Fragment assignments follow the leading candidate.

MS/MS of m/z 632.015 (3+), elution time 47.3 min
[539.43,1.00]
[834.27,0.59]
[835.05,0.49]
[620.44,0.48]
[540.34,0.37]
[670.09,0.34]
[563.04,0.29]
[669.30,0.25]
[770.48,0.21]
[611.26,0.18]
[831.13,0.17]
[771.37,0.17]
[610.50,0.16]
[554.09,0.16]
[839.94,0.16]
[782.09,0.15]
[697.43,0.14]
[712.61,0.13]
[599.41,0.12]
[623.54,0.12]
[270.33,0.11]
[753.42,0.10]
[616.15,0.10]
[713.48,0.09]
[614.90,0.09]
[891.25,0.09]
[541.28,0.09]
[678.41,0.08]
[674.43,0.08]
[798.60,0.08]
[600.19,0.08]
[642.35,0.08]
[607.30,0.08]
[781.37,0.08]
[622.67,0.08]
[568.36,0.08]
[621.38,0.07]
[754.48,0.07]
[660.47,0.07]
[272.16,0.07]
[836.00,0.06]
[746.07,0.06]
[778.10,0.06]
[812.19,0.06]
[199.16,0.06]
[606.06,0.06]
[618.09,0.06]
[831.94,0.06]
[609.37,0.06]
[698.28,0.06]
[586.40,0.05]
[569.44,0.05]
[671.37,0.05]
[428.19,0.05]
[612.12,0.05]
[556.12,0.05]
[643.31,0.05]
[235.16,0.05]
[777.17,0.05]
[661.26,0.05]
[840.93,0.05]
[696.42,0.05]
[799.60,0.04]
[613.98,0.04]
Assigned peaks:
272.16 y2 +PR
539.43 y5 +PAV
270.33 y5²⁺
610.50 y6 +A
697.43 y7 +S
798.60 y8 +T
563.04 y12²⁺
199.16 b2 +VV
428.19 b4 +DN
642.35 b6 +TL
770.48 b7 +Q
599.41 b12²⁺
678.41 b14²⁺ +SA
812.19 b17²⁺ +PAV
554.09 y12-H2O²⁺
782.09 y16-H2O²⁺
753.42 b7-NH3 or b16-H2O²⁺
540.34 y5 M+1
698.28 y7 M+1
799.60 y8 M+1
Assignment: VVDNTLQPASATSAPAVPR
Certainty: 99%
Modifications: none
Chemical formula: C81H136N24O28
Explained intensity: 39%
Backbone bonds with an ion: 9 of 18
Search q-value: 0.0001
Neutral mass: 1893.023 Da
Order taken from the database: D3-N4, T5-L6, P8-A11, P15-V17, P18-R19

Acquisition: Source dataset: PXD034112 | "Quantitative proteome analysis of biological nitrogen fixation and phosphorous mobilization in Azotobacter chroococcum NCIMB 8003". The sample: organism: Azotobacter chroococcum; strain: NCIMB 8003; material: cells. Digestion protease: trypsin. For these measurements the instrument was Orbitrap Fusion and fragmentation was done by CID. Fragment masses are of low resolution, good to about 0.5 m/z.